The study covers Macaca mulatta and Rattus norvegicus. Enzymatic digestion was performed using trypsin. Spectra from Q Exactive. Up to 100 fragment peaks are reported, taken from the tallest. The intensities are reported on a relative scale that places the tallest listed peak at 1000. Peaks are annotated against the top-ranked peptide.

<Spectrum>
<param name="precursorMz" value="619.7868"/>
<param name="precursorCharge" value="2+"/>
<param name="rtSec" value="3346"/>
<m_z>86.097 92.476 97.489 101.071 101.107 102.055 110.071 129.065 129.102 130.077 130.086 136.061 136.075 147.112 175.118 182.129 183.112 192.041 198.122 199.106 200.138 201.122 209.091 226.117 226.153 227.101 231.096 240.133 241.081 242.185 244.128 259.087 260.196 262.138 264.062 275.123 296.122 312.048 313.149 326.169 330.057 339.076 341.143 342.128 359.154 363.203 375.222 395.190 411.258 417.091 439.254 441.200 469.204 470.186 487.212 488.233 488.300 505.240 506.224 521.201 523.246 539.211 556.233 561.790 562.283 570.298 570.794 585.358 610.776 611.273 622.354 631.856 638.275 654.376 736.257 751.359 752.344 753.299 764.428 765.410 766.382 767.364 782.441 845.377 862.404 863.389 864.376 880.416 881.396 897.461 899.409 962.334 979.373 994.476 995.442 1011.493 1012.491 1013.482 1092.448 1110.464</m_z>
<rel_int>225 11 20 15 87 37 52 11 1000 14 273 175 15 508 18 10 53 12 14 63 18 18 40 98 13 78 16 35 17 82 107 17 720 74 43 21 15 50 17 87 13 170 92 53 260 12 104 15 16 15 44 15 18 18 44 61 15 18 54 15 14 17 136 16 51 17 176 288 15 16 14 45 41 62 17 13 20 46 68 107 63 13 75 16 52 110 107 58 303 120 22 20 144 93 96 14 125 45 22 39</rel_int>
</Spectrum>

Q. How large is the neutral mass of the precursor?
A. (m/z − 1.00728) × 2 = 1237.559 Da.

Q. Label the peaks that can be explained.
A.
147.112 y1
260.196 y2
375.222 y3
585.358 y5
880.416 y7
995.442 y8
1110.464 y9
244.128 b2
359.154 b3
487.212 b4
979.373 b8
1092.448 b9
129.102 y1-18
130.086 y1-17
242.185 y2-18
654.376 y6-98
782.441 y7-98
862.404 y7-18
863.389 y7-17
897.461 y8-98
1012.491 y9-98
226.117 b2-18
227.101 b2-17
341.143 b3-18
342.128 b3-17
469.204 b4-18
470.186 b4-17
556.233 b5-98
881.396 b8-98
441.200 b8-98^2+
994.476 b9-98
101.107 a1
570.794 prec-98^2+
610.776 prec-18^2+
611.273 prec-17^2+
326.169 PLD internal
439.254 PLDI internal
86.097 L/I immonium
101.071 Q immonium

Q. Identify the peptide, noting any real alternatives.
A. KDDQS(ph)PLDIK
Certainty: 99%
Alternatives: nothing close